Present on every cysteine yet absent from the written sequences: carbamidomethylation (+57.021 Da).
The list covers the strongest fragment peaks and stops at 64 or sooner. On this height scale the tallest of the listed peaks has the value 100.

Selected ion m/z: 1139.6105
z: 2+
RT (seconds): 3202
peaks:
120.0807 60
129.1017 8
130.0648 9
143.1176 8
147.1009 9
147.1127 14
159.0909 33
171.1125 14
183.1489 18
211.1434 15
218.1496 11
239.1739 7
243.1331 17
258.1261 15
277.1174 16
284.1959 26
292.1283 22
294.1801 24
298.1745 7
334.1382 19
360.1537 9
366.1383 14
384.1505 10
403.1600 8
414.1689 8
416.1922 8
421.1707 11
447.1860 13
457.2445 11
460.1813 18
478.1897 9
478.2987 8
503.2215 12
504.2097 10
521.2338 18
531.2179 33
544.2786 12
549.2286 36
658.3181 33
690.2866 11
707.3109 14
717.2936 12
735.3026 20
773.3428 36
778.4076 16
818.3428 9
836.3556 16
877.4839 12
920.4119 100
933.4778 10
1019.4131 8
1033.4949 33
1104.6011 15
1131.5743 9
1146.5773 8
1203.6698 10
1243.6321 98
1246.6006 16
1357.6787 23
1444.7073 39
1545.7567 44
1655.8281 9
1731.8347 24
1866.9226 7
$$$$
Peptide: GIIEPISDSYVNLVNADFIAK - 90%
PTMs: none | Formula: C104H164N24O33 | Precursor error: +7.5 ppm | Matched intensity: 18% | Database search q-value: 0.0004 | Precursor neutral mass: 2277.206 Da | Residues whose order the peaks leave open: G1-I2, P5-I6, S7-Y10, N12-L13, N15-D17, F18-I19
Fragment matches: y1 at 147.1127, y2 at 218.1496, y4 at 478.2987, y7 at 778.4076, y8 at 877.4839, y10 at 1104.6011, y11 at 1203.6698, y15 at 1655.8281, y17²⁺ at 933.4778, b2 at 171.1125, b3 at 284.1959, y1-H2O at 129.1017, a2 at 143.1176, imm(F) at 120.0807

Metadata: Sample organism: Arabidopsis thaliana. Conditions of this sample: material: anthers; time: flower stage 12-15; genotype: wild type; extract: anti-FLAG immunoprecipitation. Enzyme used for proteolysis: trypsin. Instrument: LTQ (fragmentation by HCD).